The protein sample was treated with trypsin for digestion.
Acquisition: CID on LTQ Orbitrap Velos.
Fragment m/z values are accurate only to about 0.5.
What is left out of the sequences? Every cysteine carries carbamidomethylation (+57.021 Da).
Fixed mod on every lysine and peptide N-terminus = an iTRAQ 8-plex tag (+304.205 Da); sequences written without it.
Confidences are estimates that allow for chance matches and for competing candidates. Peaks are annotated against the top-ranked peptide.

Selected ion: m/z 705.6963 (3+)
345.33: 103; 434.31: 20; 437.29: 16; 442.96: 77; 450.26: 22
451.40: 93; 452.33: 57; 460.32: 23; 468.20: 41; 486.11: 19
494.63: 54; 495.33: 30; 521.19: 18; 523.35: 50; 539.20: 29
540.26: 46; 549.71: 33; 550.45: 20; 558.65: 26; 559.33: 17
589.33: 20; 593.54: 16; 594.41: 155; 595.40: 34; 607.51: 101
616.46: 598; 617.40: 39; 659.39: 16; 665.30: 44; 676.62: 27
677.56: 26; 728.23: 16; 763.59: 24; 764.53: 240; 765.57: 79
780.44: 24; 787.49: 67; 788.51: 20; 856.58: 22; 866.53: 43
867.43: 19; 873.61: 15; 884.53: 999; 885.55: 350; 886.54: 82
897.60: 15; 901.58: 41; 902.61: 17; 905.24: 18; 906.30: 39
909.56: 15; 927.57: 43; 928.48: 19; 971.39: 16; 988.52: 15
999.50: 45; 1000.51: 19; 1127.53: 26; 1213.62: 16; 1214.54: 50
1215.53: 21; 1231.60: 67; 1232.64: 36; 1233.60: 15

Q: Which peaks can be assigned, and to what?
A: 345.33 [y3+ +GLR], 460.32 [y4+ +D], 589.33 [y5+ +E], 787.49 [y7+ +PT], 884.53 [y8+ +P], 442.96 [y8++], 999.50 [y9+ +D], 1127.53 [y10+ +Q], 1214.54 [y11+ +S], 523.35 [b2+ +FA], 594.41 [b3+ +A], 764.53 [b5+ +VA], 901.58 [b6+ +H], 1231.60 [b9+ +SQD], 616.46 [b9++], 866.53 [y8-H2O+], 607.51 [b9-H2O++], 495.33 [a2+], 451.40 [b6++ or y12+++], 595.40 [b3+ 13C], 765.57 [b5+ 13C], 788.51 [y7+ 13C], 867.43 [y8-H2O+ 13C], 885.55 [y8+ 13C], 902.61 [b6+ 13C], 1000.51 [y9+ 13C], 1215.53 [y11+ 13C], 1232.64 [b9+ 13C]

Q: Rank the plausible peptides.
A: {"FAAVAHSQDPPTEDGLR": "99%"}